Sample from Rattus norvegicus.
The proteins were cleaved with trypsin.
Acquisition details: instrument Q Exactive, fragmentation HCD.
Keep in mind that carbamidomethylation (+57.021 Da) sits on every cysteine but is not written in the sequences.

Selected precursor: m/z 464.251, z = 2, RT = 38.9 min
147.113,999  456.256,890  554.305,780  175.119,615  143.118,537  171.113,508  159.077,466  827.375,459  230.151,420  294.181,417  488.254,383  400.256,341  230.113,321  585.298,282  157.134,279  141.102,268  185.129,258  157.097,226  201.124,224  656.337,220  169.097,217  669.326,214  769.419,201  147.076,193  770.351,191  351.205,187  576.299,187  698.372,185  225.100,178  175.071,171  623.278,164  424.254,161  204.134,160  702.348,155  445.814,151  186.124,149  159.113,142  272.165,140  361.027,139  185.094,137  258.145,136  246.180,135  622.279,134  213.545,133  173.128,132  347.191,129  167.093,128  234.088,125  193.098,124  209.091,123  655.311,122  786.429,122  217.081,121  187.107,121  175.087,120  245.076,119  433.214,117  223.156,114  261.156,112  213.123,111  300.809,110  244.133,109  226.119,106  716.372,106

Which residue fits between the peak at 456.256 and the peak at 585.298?
gap=129.042; residue=glutamate (E); residue mass=129.043

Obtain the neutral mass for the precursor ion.
First m/z − 1.00728, then × 2: 926.487 Da.

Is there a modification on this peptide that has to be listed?
No, there is none to report.

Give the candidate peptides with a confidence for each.
SAALEPSPR, probability 99%

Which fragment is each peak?
175.12 -> y1, 456.26 -> y4, 585.30 -> y5, 769.42 -> y7, 159.08 -> b2, 230.11 -> b3

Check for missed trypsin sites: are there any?
Missed cleavages: none.

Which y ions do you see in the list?
y1, y4, y5 and y7.